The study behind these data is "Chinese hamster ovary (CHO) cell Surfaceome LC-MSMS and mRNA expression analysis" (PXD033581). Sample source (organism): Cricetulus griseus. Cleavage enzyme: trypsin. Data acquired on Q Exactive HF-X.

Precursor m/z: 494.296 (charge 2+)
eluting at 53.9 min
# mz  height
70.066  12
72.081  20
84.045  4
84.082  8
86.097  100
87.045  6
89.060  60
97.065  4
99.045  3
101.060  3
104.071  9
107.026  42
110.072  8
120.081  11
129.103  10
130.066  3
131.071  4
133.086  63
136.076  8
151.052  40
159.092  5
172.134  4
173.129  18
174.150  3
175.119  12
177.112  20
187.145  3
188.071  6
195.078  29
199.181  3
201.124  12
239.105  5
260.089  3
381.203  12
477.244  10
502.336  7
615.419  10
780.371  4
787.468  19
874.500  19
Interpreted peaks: 175.12 [y1+ +R]; 502.34 [y4+ +TLL]; 615.42 [y5+ +L]; 787.47 [y7+ +GN(deam)]; 874.50 [y8+ +S]; 201.12 [b2+ +LS]; 173.13 [a2+]; 260.09 [internal-SGN(deam)]; 86.10 [imm L/I]
Call: LSGN(deam)LTLLR
Confidence: confident, 98%
Other possibilities: n/a
PTMs: deamidation on N4; Matched intensity: 32%; Bonds covered: 5 of 8; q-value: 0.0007; Measured neutral mass: 986.577 Da; Stretches of unproven order: G3-N4, T6-L8